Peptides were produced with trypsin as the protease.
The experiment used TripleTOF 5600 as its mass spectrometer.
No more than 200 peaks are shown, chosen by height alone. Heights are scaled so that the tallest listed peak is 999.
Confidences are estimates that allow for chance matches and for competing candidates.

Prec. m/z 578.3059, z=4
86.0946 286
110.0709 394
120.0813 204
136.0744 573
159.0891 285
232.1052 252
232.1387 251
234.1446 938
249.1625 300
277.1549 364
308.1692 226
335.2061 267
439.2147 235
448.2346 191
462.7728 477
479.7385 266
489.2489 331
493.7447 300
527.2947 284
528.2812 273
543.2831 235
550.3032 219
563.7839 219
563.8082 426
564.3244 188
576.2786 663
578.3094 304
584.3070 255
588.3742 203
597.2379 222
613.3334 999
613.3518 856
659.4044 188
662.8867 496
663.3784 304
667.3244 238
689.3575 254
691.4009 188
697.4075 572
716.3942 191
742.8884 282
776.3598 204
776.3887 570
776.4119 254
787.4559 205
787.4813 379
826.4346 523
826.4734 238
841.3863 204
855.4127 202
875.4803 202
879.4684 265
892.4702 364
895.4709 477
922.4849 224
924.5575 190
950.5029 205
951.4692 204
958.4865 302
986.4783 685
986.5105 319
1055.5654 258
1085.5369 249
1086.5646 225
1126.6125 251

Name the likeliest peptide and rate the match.
YLLHGLEC[Carbamidomethyl]VVAMHQAQLISK
Confidence in the match: confident

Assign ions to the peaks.
imm. L/I 86.0946 | imm. H 110.0709 | imm. Y 136.0744 | y2 234.1446 | a2 249.1625 | b2 277.1549 | internal-VAMH 439.2147 | y8++ 462.7728 | b8++ 493.7447 | b4 527.2947 | y9++ 528.2812 | b9++ 543.2831 | y10++ 563.8082 | precursor++++ 578.3094 | y5 588.3742 | y11++ 613.3334 | y6 659.4044 | y12++ 662.8867 | b6 697.4075 | y19+++ 716.3942 | y13++ 742.8884 | y7 787.4559 | b7 826.4346 | y16++ 892.4702 | a8 958.4865 | b8 986.4783 | y9 1055.5654 | b9 1085.5369 | y10 1126.6125